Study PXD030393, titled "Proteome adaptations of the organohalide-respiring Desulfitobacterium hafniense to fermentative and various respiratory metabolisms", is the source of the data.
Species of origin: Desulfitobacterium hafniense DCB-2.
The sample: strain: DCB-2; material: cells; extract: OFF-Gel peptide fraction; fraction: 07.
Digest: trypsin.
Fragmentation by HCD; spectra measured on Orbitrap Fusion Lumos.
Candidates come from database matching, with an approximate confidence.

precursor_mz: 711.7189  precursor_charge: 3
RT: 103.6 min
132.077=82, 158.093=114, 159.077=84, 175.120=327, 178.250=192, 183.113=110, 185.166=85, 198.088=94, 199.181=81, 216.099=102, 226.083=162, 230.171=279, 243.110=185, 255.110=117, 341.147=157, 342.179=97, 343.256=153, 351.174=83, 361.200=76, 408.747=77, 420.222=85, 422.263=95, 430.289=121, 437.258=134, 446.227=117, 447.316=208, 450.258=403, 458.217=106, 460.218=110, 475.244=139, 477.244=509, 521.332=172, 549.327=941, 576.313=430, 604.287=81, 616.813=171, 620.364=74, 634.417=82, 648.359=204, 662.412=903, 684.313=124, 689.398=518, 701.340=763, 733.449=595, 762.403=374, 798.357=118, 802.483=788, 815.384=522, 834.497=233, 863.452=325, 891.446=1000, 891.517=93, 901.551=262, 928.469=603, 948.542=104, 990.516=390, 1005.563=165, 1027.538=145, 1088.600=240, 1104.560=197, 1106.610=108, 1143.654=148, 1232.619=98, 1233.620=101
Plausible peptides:
#1 [TMT6plex]-GYVIATGGGTVLNPENWR: 99%
Mods: a TMT 6/10/11-plex tag on the N-terminus
Formula: C93[13C]4H150N25[15N]O28
Mass error: +6.1 ppm
Intensity explained: 51%
Backbone bonds with an ion: 16 of 17
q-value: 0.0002
Protein match: Shikimate kinase (aroK, B8FQ91)
Organism: Desulfitobacterium hafniense
Ions assigned: y1-NH3 at 158.093 | TG internal at 159.077 | y1 at 175.120 | TGG-H2O internal at 198.088 | TGG internal at 216.099 | whole tag at 230.171 | NPE internal at 341.147 | y5^2 at 351.174 | y2 at 361.200 | a2 at 422.263 | b2 at 450.258 | y3-NH3 at 458.217 | y3 at 475.244 | a3 at 521.332 | b3 at 549.327 | y4 at 604.287 | a4 at 634.417 | b4 at 662.412 | y5-NH3 at 684.313 | y5 at 701.340 | b5 at 733.449 | y6-NH3 at 798.357 | y6 at 815.384 | b6 at 834.497 | b7 at 891.517 | y7 at 928.469 | b8 at 948.542 | b9 at 1005.563 | y8 at 1027.538 | b10-H2O at 1088.600 | b10 at 1106.610